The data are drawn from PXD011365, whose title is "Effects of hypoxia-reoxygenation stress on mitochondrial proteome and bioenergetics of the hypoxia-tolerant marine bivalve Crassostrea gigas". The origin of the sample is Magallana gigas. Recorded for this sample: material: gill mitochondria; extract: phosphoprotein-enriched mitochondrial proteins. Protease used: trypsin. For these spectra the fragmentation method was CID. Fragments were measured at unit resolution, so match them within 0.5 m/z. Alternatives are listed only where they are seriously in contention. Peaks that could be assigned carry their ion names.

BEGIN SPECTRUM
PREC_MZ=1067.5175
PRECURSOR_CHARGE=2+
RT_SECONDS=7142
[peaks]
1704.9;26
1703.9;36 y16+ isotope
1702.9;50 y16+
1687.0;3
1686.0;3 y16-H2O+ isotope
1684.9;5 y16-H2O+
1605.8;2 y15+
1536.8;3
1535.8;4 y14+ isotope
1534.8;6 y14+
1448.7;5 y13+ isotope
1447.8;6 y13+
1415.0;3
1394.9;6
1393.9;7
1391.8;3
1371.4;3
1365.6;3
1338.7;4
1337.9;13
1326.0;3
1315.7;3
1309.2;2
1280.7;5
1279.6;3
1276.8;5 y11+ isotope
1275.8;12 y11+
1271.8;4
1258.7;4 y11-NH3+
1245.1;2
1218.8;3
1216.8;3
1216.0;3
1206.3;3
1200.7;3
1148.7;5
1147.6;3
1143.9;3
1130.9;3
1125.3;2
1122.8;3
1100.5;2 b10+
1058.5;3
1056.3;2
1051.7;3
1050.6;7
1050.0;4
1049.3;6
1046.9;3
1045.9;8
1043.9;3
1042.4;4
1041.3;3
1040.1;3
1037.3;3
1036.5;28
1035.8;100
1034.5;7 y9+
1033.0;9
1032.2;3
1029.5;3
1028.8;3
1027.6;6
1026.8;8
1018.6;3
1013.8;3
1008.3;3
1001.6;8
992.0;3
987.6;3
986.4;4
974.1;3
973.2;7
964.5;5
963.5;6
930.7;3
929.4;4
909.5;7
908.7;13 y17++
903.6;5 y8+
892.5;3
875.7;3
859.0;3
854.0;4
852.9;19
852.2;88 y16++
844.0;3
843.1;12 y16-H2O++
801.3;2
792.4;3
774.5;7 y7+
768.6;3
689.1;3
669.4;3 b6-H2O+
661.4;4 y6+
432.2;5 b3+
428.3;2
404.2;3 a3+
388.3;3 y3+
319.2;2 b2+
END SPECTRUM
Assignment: (ac)-M(ox)EIPASGDQIMELTGDKLK - 90%
Modified residues: acetylation on the N-terminus and oxidation on M1 | Chemical formula: C90H152N22O33S2 | Calculated monoisotopic mass: 2133.0334 Da | Mass error: -6.0 ppm | Share of listed intensity explained: 40% | Backbone bonds with an ion: 11 of 18 | Observed mass: 2133.020 Da